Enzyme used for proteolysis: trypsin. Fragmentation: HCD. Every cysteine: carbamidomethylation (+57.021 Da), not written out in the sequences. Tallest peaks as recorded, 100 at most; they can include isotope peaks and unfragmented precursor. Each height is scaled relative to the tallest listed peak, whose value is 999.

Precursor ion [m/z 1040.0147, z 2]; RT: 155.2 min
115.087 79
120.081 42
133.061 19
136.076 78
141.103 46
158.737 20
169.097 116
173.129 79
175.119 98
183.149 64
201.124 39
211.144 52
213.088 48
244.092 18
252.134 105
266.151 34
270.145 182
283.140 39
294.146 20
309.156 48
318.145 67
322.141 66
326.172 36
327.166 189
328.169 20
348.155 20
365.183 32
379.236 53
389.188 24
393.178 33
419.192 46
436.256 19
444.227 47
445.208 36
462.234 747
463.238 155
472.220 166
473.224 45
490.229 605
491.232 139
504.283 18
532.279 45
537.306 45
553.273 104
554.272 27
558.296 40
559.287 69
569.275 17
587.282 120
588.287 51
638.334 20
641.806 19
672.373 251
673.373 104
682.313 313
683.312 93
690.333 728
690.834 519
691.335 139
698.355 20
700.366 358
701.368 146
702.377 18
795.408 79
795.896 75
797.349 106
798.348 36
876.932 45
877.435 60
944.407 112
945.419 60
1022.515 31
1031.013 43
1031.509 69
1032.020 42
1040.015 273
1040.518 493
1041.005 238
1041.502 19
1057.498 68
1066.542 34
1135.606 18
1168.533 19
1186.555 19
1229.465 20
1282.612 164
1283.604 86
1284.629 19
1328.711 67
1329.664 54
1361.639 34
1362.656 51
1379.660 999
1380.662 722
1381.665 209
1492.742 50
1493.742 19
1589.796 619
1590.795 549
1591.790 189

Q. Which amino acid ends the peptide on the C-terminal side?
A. Arginine, R.

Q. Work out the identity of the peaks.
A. y1 +R at 175.119; y4 +SQY at 553.273; y5 +E at 682.313; y6 +N[Deamidated] at 797.349; y7 +F at 944.407; y8 +I at 1057.498; y10 +PQ at 1282.612; y10(2+) at 641.806; y11 +P at 1379.660; y11(2+) at 690.333; y12 +L at 1492.742; y13 +P at 1589.796; y13(2+) at 795.408; y14(2+) +Y at 876.932; b2 +PA at 169.097; b3 +T at 270.145; b4 +G at 327.166; b5 +Y at 490.229; b6 +P at 587.282; b7 +L at 700.366; b11 at 1135.606; y9-NH3 at 1168.533; y11-H2O at 1361.639; b3-H2O at 252.134; b4-H2O at 309.156; b5-H2O at 472.220; b6-H2O at 569.275; a2 at 141.103; a5 at 462.234; a6 at 559.287; a7 at 672.373; precursor-H2O(2+) at 1031.013; precursor(2+) at 1040.015; int PL-CO at 183.149; int PL at 211.144; int GYP at 318.145; int TGY at 322.141; int ATGY at 393.178; int TGYP at 419.192; int LPPQ at 436.256; int PPQIFN[Deamidated] at 698.355; imm(F) at 120.081; imm(Y) at 136.076; b4 isotope at 328.169; a5 isotope at 463.238; b5-H2O isotope at 473.224; b5 isotope at 491.232; y4 isotope at 554.272; b6 isotope at 588.287; a7 isotope at 673.373; y5 isotope at 683.312; y11(2+) isotope at 690.834; y11(2+) 2nd isotope at 691.335; b7 isotope at 701.368; b7 2nd isotope at 702.377; y6 isotope at 798.348; y14(2+) isotope at 877.435; y7 isotope at 945.419; precursor-H2O(2+) isotope at 1031.509; precursor-H2O(2+) 2nd isotope at 1032.020; precursor(2+) isotope at 1040.518; y11 isotope at 1380.662; y11 2nd isotope at 1381.665; y12 isotope at 1493.742; y13 isotope at 1590.795; y13 2nd isotope at 1591.790

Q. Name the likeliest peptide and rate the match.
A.
- PATGYPLPPQIFN[Deamidated]ESQYR, 0.99

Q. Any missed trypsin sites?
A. None present.

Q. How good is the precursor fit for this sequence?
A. The calculated m/z comes out at 1040.0127, for an error of +1.9 ppm.

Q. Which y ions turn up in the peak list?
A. y1, y4, y5, y6, y7, y8, y10, y11, y12, y13 and y14.